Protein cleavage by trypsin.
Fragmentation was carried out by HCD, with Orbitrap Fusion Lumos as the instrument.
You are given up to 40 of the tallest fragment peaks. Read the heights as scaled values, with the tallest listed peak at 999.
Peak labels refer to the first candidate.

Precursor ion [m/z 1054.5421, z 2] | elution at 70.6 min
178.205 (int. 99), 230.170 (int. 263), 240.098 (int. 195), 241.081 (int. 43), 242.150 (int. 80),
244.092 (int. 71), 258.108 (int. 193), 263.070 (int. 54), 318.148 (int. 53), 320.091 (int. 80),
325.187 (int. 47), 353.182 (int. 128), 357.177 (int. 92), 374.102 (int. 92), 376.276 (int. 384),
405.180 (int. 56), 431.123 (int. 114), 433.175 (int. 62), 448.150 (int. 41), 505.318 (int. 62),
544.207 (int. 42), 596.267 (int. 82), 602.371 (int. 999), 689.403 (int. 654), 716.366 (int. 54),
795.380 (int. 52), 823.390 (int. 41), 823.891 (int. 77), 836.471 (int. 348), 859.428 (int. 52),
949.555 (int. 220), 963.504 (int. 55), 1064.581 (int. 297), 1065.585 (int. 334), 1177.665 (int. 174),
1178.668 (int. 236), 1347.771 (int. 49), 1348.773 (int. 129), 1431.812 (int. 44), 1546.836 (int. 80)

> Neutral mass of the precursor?
Applying (m/z − 1.00728) × 2 yields 2107.070 Da.

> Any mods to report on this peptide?
Yes, oxidation on M6 and a TMT 6/10/11-plex tag on K16.

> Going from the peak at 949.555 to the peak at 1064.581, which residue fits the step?
The separation is 115.026, consistent with aspartate (D) at residue mass 115.027.

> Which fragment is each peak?
y1+ at 376.276 | y2+ at 505.318 | y3+ at 602.371 | y4+ at 689.403 | y5+ at 836.471 | y6+ at 949.555 | y7+ at 1064.581 | y8+ at 1177.665 | y10+ at 1347.771 | b2+ at 258.108 | b2-H2O+ at 240.098 | b2-NH3+ at 241.081 | b3-H2O+ at 353.182 | b5-H2O+ at 596.267 | int QL at 242.150 | int QD at 244.092 | int DM(+15.99) at 263.070 | int M(+15.99)GL at 318.148 | int DM(+15.99)G at 320.091 | int LQD at 357.177 | int DM(+15.99)GL at 433.175 | int QDM(+15.99)G at 448.150 | intact tag at 230.170 | y7+ iso1 at 1065.585 | y8+ iso1 at 1178.668

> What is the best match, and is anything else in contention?
EQLQDM(+15.99)GLIDLFSPEK(+229.16) (confidence 0.99)

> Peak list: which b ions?
b2.

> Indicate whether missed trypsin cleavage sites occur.
The peptide contains none.